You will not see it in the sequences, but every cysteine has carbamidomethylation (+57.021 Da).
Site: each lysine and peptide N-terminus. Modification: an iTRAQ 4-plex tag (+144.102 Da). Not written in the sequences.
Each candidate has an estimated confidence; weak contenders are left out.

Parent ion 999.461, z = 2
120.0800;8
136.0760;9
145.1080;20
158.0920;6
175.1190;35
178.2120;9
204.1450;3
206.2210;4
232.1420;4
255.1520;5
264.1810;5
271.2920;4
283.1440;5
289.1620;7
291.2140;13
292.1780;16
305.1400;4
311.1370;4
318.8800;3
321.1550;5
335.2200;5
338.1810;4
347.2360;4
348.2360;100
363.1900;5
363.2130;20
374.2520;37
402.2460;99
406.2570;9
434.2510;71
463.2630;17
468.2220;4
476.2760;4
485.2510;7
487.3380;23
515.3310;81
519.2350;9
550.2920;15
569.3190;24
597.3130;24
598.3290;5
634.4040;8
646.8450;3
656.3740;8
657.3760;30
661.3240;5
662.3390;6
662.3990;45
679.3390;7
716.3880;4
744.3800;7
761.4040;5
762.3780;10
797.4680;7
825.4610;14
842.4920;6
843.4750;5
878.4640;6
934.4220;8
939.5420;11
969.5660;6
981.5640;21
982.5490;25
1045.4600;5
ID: FAAYFQQGDM(ox)ESN(deam)GK - 0.99
Modified residues: oxidation on M10 and deamidation on N13
Elemental formula: C82[13C]6H128N20[15N]2O29S
Theoretical neutral mass: 1996.9080 Da
Cleavages seen: 10 of 14
Taxon: Mus musculus
Precursor neutral mass: 1996.907 Da
Order not shown by the fragments: Q6-M10
Fragment ions:
y1 291.2140
y2 348.2360
y3 463.2630
y4 550.2920
y5 679.3390
b1 292.1780
b2 363.2130
b3 434.2510
b4 597.3130
b5 744.3800
y5-H2O 661.3240
y6-CH4SO 762.3780
y8-CH4SO 934.4220
a1 264.1810
a2 335.2200
a3 406.2570
a4 569.3190
a5 716.3880
F immonium 120.0800
Y immonium 136.0760
whole tag 145.1080

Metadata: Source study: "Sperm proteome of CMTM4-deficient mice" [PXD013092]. This sample is of Mus musculus origin. Sample details: material: sperm; itraq mix: Cmtm4 knockout and wild type. The proteins were cleaved with trypsin. Run on Q Exactive.